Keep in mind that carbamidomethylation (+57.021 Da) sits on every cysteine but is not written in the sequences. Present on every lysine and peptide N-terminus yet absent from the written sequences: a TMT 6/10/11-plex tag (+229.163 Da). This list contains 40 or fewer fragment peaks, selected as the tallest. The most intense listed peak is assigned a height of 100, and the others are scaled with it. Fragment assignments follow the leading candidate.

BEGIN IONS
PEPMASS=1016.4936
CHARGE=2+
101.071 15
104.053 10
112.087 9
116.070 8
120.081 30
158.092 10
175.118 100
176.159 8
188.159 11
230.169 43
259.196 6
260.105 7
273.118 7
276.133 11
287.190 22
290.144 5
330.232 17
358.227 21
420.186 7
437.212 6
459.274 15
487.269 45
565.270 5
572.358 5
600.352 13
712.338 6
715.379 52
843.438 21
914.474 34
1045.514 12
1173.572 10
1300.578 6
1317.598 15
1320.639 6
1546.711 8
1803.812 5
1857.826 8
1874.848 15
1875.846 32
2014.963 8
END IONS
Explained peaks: 101.071 imm Q, 104.053 imm M, 112.087 imm R-17, 120.081 imm F, 158.092 y1-17, 175.118 y1, 230.169 tag ion, 259.196 a1, 260.105 MQ internal, 273.118 y2-17, 276.133 QF internal, 287.190 b1, 290.144 y2, 330.232 a2, 358.227 b2, 420.186 y3-17, 437.212 y3, 459.274 a3, 487.269 b3, 565.270 y4, 572.358 a4, 600.352 b4, 712.338 y5, 715.379 b5, 843.438 b6, 914.474 b7, 1045.514 b8, 1173.572 b9, 1300.578 y10-17, 1317.598 y10, 1320.639 b10
Leading candidate: GAELDQAMQFFQFDR
Assignment confidence: confident
Modifications: only the fixed ones
Elemental formula: C88[13C]4H135N22[15N]O27S
Calculated mass: 2030.9723 Da
Backbone bonds with an ion: 14 of 14
Protein match: Spectrin beta chain (NEMVEDRAFT_v1g165235, A7S1C0)
Location: 1459-1473
Order not shown by the fragments: none

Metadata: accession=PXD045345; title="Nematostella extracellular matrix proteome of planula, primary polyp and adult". The sample originates from Nematostella vectensis. Conditions of this sample: material: decellularized mesoglea (extracellular matrix). enzyme=trypsin. Source instrument: Q Exactive.